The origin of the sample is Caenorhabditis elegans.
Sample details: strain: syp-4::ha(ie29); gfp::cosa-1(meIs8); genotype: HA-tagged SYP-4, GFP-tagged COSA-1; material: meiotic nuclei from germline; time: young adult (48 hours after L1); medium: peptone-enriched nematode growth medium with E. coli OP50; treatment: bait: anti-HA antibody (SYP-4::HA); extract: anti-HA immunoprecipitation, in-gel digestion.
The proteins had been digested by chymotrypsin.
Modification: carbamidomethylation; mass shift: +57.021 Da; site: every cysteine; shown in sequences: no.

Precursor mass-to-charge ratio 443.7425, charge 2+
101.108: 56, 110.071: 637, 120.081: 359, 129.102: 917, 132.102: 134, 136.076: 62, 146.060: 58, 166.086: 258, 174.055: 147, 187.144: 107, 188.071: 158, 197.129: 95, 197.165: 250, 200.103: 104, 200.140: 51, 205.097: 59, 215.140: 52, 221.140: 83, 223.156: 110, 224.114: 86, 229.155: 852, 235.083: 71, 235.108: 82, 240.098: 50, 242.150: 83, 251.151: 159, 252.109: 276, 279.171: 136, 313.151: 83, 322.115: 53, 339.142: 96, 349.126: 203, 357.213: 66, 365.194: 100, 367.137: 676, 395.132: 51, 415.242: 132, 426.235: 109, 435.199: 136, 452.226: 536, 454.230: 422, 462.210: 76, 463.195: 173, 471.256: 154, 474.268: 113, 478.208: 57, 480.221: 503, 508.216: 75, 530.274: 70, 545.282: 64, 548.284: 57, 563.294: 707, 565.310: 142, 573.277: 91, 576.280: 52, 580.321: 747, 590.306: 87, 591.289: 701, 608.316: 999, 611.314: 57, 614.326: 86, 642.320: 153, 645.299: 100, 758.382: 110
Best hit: KIDNHLF
Reliability: 0.99
Mass error: -0.5 ppm
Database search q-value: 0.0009
Species: Caenorhabditis elegans
Residues the ladder does not order: none
Peak assignments:
- y1+, 166.086
- y2+, 279.171
- y4+, 530.274
- y5+, 645.299
- y6+, 758.382
- b3+, 357.213
- b4+, 471.256
- b5+, 608.316
- b4-NH3+, 454.230
- b5-H2O+, 590.306
- b5-NH3+, 591.289
- a1+, 101.108
- a5+, 580.321
- int NHL, 365.194
- int DNH, 367.137
- int IDNH, 480.221
- imm(H), 110.071
- imm(F), 120.081